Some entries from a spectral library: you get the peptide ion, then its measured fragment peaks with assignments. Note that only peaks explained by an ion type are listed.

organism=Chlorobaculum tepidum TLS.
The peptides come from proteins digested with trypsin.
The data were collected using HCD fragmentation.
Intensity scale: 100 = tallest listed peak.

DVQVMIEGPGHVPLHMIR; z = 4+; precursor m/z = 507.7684
187.11	85	a2
211.14	5	internal PL
215.10	14	b2
237.14	5	internal HV
278.65	4	y4²⁺
288.20	5	y2
343.16	10	b3
349.16	5	internal GPGH
383.72	4	y6²⁺
419.24	11	y3
433.26	5	y7²⁺
530.30	4	y9²⁺
556.30	9	y4
578.82	10	y10²⁺
607.34	25	y11²⁺
662.85	8	y12-H2O²⁺
671.86	21	y12²⁺
728.40	14	y13²⁺
766.44	100	y6
785.40	16	y14-NH3²⁺
793.92	10	y14²⁺
865.51	16	y7
Probability correct: 0.99